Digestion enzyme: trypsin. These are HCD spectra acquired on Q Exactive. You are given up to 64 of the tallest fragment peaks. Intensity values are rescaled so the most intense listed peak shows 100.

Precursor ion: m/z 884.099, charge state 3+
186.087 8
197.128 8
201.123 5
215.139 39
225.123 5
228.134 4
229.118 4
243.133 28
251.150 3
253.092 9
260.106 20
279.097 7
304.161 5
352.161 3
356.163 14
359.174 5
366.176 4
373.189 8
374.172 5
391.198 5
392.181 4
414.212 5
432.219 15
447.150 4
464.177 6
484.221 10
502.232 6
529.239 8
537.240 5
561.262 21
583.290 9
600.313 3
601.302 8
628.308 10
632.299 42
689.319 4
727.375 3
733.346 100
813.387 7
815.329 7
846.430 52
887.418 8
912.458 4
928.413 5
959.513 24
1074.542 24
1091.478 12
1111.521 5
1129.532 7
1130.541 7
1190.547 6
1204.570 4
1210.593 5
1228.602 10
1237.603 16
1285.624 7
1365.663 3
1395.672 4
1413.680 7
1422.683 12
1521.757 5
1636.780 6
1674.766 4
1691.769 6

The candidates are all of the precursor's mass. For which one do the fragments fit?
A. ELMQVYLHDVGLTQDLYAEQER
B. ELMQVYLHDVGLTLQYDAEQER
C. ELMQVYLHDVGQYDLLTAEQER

C, ELMQVYLHDVGQYDLLTAEQER. The number of matched b and y ions is 17 for A, 17 for B and 24 for C.

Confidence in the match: 0.99
Fragment annotation: 186.087 [GQ internal], 201.123 [DL-CO internal], 215.139 [a2], 225.123 [b2-H2O], 228.134 [QV internal], 229.118 [DL internal], 243.133 [b2], 251.150 [LH internal], 253.092 [HD internal], 260.106 [MQ internal], 279.097 [YD internal], 304.161 [y2], 352.161 [HDV internal], 356.163 [b3-H2O], 359.174 [MQV internal], 366.176 [LHD internal], 373.189 [LMQ internal], 374.172 [b3], 391.198 [QVY internal], 392.181 [YDL internal], 414.212 [y3-H2O], 432.219 [y3], 464.177 [GQYD internal], 484.221 [b4-H2O], 502.232 [b4], 529.239 [YLHD internal], 561.262 [y4], 583.290 [b5-H2O], 601.302 [b5], 632.299 [y5], 733.346 [y6], 846.430 [y7], 887.418 [y15++], 959.513 [y8], 1074.542 [y9], 1111.521 [b9-H2O], 1129.532 [b9], 1130.541 [y19-NH3++], 1204.570 [y20++], 1210.593 [b10-H2O], 1228.602 [b10], 1237.603 [y10], 1285.624 [b11], 1365.663 [y11], 1395.672 [b12-H2O], 1413.680 [b12], 1422.683 [y12], 1521.757 [y13], 1636.780 [y14], 1691.769 [b14]